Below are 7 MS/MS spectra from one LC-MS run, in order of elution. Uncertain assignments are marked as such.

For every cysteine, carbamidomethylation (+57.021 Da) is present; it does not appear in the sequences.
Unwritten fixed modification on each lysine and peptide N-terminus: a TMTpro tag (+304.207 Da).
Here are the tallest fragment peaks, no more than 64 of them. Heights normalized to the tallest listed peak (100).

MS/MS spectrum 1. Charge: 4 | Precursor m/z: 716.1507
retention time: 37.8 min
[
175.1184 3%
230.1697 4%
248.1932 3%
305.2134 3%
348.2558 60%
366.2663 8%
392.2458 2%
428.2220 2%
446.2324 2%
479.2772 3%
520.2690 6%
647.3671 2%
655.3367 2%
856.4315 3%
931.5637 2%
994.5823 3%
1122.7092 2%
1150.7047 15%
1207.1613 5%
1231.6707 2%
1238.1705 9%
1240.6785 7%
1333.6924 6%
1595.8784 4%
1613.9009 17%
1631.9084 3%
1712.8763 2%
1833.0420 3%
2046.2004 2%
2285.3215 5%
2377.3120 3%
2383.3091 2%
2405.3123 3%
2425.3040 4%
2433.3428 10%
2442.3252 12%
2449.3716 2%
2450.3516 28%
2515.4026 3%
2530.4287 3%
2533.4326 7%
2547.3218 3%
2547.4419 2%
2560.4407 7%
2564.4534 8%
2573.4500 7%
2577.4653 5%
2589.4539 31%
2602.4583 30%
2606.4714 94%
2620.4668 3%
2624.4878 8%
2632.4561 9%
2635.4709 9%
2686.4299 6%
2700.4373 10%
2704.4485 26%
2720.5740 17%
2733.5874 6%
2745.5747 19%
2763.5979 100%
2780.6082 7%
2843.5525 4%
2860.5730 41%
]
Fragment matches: 175.1184 y1 +R, 2383.3091 y17, 392.2458 b1 +S, 479.2772 b2 +S, 647.3671 b4 +PA, 1150.7047 b6 +AK, 1833.0420 b13, 931.5637 y6-H3PO4, 1613.9009 y13-H3PO4, 2046.2004 y14-H3PO4, 2285.3215 y17-H3PO4, 1122.7092 a6, 305.2134 intact tag
Rank 1: SSPAAKPGSTPSRPSS[Phospho]AKR
How sure: 0.40
Runners-up: SSPAAKPGSTPSRPS[Phospho]SAKR (prob. 0.40)

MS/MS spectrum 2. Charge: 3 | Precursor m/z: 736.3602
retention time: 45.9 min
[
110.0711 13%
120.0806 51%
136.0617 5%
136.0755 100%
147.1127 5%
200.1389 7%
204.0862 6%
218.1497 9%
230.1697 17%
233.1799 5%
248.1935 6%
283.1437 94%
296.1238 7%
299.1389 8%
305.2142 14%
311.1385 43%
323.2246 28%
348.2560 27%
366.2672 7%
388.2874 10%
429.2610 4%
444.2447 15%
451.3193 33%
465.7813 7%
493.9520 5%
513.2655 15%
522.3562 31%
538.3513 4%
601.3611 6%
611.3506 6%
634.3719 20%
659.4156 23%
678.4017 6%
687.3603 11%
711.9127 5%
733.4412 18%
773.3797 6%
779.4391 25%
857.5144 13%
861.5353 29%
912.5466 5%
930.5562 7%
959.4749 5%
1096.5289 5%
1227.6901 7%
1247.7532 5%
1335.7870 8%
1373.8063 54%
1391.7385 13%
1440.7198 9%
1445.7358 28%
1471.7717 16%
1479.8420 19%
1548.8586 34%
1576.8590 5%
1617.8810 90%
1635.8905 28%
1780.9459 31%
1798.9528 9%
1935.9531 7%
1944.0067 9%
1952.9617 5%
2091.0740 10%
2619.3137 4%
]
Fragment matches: 451.3193 y1 +K, 522.3562 y2 +A, 659.4156 y3 +H, 857.5144 y5 +PT, 429.2610 y5(2+), 1096.5289 b7, 110.0711 imm(H), 120.0806 imm(F), 136.0755 imm(Y), 305.2142 intact tag
Rank 1: FYYSSGSSS[Phospho]PTHAK
How sure: 0.35
Runners-up: FY[Phospho]YSSGSSSPTHAK (prob. 0.20); FYY[Phospho]SSGSSSPTHAK (prob. 0.15); FYYSSGSS[Phospho]SPTHAK (prob. 0.10)

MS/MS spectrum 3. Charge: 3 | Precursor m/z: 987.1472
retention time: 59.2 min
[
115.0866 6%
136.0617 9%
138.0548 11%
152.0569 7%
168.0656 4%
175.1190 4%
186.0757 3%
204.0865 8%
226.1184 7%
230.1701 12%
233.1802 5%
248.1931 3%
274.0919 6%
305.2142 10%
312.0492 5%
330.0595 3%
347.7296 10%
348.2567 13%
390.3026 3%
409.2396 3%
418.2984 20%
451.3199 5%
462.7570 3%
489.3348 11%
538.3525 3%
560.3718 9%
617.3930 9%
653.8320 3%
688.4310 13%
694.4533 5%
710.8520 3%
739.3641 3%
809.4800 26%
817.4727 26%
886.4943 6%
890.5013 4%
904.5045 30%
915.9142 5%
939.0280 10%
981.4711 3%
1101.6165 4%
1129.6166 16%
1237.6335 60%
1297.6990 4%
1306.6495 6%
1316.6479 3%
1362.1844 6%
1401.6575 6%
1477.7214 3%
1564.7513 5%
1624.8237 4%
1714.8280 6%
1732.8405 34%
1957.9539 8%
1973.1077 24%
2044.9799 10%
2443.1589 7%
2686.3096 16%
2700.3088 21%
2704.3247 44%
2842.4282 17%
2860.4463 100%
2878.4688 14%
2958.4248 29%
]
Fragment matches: 451.3199 y1 +K, 538.3525 y2 +S, 694.4533 y3 +R, 347.7296 y3(2+), 809.4800 y4 +D, 462.7570 y5(2+) +D, 1237.6335 y8 +PSE, 915.9142 y14(2+), 418.2984 b1 +L, 489.3348 b2 +A, 560.3718 b3 +A, 617.3930 b4 +G, 688.4310 b5 +A, 817.4727 b6 +E, 904.5045 b7 +S, 1129.6166 b9 +PQ, 1297.6990 b11 +PA, 1306.6495 y9-H3PO4, 653.8320 y9-H3PO4(2+), 710.8520 y10-H3PO4(2+), 1477.7214 y11-H3PO4, 739.3641 y11-H3PO4(2+), 1564.7513 y12-H3PO4, 1732.8405 y14-H3PO4, 1957.9539 y16-H3PO4, 2044.9799 y17-H3PO4, 886.4943 b7-H2O, 1624.8237 b15-H3PO4, 390.3026 a1, 1101.6165 a9, 981.4711 prec-NH3(3+), 226.1184 int PQ, 305.2142 intact tag
Rank 1: LAAGAESPQPASGNS[Phospho]PSEDDRSK
How sure: 0.99
Runners-up: none in contention
Mods: phosphorylation on S15
Explained intensity: 47%
Bond coverage: 15 of 22

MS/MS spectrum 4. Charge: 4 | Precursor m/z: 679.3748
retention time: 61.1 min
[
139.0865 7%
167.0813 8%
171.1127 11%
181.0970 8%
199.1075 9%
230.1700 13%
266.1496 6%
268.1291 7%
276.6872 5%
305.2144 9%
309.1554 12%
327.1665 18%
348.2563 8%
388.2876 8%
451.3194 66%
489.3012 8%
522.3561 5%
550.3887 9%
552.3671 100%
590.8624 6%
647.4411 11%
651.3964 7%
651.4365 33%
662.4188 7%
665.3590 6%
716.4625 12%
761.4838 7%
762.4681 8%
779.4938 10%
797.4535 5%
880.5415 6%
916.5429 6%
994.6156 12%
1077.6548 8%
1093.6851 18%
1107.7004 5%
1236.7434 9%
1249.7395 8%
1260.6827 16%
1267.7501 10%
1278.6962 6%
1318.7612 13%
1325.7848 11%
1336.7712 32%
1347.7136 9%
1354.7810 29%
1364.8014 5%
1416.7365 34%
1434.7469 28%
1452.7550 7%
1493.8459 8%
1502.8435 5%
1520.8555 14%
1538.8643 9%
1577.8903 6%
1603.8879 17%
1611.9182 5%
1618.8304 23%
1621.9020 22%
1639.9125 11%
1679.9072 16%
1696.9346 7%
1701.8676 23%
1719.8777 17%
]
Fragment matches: 451.3194 y1 +K, 552.3671 y2 +T, 276.6872 y2(2+), 651.4365 y3 +V, 779.4938 y4 +Q, 880.5415 y5 +T, 489.3012 y6(2+) +P, 1278.6962 b6, 1452.7550 b8 +SS, 761.4838 y4-H2O, 762.4681 y4-NH3, 994.6156 b4-H3PO4, 1093.6851 b5-H3PO4, 1260.6827 b6-H2O, 590.8624 b6-H3PO4(2+), 1267.7501 b7-H3PO4, 1347.7136 b7-H2O, 1354.7810 b8-H3PO4, 1434.7469 b8-H2O, 1538.8643 b10-H3PO4, 1618.8304 b10-H2O, 1639.9125 b11-H3PO4, 1719.8777 b11-H2O, 171.1127 int TP-CO, 181.0970 int TP-H2O, 199.1075 int TP, 309.1554 int PTQ-H2O, 327.1665 int PTQ, 305.2144 intact tag
Rank 1: KTSS[Phospho]VSSSPSTPTQVTK
How sure: 0.45
Runners-up: KTS[Phospho]SVSSSPSTPTQVTK (prob. 0.35); KTSSVS[Phospho]SSPSTPTQVTK (prob. 0.10); KT[Phospho]SSVSSSPSTPTQVTK (prob. 0.10)

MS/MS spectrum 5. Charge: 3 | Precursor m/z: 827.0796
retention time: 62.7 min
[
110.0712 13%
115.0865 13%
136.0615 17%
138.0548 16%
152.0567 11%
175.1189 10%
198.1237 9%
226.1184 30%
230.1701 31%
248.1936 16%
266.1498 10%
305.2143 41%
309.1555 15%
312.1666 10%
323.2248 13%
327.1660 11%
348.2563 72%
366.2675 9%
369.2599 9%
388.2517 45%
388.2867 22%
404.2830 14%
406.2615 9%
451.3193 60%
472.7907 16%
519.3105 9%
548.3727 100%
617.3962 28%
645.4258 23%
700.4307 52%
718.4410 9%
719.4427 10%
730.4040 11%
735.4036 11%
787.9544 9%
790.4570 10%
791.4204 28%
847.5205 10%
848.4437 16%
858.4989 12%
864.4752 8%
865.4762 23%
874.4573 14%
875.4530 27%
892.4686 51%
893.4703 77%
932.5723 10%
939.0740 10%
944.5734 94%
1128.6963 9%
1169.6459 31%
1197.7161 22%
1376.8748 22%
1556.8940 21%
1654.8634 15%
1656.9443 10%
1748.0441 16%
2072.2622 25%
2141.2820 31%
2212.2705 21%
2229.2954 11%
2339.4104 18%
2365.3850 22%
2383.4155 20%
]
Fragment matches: 451.3193 y1 +K, 548.3727 y2 +P, 404.2830 b1 +V, 519.3105 b2 +D, 791.4204 b5 +TNG, 892.4686 b6 +T, 617.3962 y3-H3PO4, 718.4410 y4-H3PO4, 874.4573 b6-H2O, 864.4752 a6, 309.1555 int TPQ-H2O, 327.1660 int TPQ, 305.2143 intact tag
Rank 1: VDTNGTPQTTADSATS[Phospho]PK
How sure: 0.85
Runners-up: none in contention
Mods: phosphorylation on S16
Explained intensity: 26%
Bond coverage: 6 of 17

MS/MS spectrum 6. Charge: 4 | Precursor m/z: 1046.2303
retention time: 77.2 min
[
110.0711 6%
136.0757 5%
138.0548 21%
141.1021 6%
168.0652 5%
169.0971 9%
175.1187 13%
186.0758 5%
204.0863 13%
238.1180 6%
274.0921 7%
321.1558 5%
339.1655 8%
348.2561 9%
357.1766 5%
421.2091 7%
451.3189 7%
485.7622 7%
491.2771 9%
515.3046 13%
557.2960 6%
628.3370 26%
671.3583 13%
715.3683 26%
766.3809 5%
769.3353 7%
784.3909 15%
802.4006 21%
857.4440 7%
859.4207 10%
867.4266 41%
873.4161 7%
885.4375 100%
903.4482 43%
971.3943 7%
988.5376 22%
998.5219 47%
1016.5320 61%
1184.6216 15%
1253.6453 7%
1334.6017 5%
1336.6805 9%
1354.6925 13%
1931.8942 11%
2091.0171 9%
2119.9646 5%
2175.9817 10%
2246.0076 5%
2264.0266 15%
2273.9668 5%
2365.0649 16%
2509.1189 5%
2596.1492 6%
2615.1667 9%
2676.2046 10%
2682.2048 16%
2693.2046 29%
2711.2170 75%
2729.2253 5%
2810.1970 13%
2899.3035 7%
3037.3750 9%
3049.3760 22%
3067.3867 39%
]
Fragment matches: 175.1187 y1 +R, 515.3046 y4 +PSR, 769.3353 y6 +SS[Phospho], 971.3943 y8 +SD, 2810.1970 y26, 491.2771 b2 +GE, 628.3370 b3 +H, 715.3683 b4 +S, 802.4006 b5 +S, 903.4482 b6 +T, 1016.5320 b7 +L, 557.2960 b8(2+) +P, 1184.6216 b9 +A, 671.3583 y6-H3PO4, 873.4161 y8-H3PO4, 1931.8942 y18-H3PO4, 2119.9646 y20-H3PO4, 2264.0266 y22-H3PO4, 2365.0649 y23-H3PO4, 2615.1667 y25-H3PO4, 784.3909 b5-H2O, 885.4375 b6-H2O, 998.5219 b7-H2O, 1253.6453 b10-H2O, 1354.6925 b11-H2O, 988.5376 a7, 141.1021 int PA-CO, 169.0971 int PA, 357.1766 int PAST, 110.0711 imm(H), 136.0757 imm(Y)
Rank 1: GEHSSTLPASTPSYTSGTSPTSLSSLEEDSDSS[Phospho]PSRR
How sure: 0.70
Runners-up: GEHSSTLPASTPSYTSGTSPTSLSSLEEDSDS[Phospho]SPSRR (prob. 0.25)

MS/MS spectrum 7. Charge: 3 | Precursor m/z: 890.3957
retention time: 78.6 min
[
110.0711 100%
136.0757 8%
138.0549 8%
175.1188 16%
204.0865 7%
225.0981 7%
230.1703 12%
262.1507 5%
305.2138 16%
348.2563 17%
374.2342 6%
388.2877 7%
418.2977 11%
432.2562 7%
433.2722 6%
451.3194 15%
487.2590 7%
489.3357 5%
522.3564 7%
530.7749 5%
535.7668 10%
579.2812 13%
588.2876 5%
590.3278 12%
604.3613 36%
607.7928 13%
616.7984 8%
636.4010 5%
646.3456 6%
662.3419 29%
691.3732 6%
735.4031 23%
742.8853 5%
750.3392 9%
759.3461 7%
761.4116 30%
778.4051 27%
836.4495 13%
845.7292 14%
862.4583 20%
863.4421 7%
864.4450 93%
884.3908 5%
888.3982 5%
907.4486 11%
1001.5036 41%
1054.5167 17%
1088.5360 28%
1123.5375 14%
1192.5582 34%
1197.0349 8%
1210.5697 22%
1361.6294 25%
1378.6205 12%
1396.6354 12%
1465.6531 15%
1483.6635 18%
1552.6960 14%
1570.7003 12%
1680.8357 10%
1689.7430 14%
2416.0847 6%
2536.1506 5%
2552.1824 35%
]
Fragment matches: 175.1188 y1 +R, 262.1507 y2 +S, 432.2562 y4 +GL, 590.3278 y6 +GT, 691.3732 y7 +T, 778.4051 y8 +S, 907.4486 y9 +E, 1054.5167 y10 +F, 418.2977 b1 +L, 489.3357 b2 +A, 604.3613 b3 +D, 735.4031 b4 +M, 864.4450 b5 +E, 1001.5036 b6 +H, 1088.5360 b7 +S, 588.2876 b8(2+) +S, 616.7984 b9(2+) +G, 1361.6294 b10 +E, 1123.5375 y11-H3PO4, 1210.5697 y12-H3PO4, 1396.6354 y14-H3PO4, 1483.6635 y15-H3PO4, 1570.7003 y16-H3PO4, 535.7668 b7-H2O(2+), 579.2812 b8-H2O(2+), 607.7928 b9-H2O(2+), 759.3461 b12-H3PO4(2+), 836.4495 a5, 884.3908 prec-H2O(3+), 225.0981 int HS, 110.0711 imm(H), 305.2138 intact tag
Rank 1: LADMEHSSGESS[Phospho]FESTGTGLSR
How sure: 0.95
Runners-up: none in contention
Mods: phosphorylation on S12
Explained intensity: 62%
Bond coverage: 18 of 21

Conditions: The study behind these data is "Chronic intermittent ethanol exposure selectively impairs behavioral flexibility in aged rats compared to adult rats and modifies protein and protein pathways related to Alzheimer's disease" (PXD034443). The sample was obtained from Rattus norvegicus. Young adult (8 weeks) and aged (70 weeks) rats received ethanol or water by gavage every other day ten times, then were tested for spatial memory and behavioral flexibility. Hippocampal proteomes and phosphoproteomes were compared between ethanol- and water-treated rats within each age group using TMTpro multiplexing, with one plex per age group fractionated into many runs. Conditions of this sample: material: hippocampus; time: aged (70 weeks old at start); extract: phosphopeptide enrichment; tmt mix: ethanol gavage and water gavage rats; fraction: 5. Digested with trypsin. Instrument = Q Exactive HF.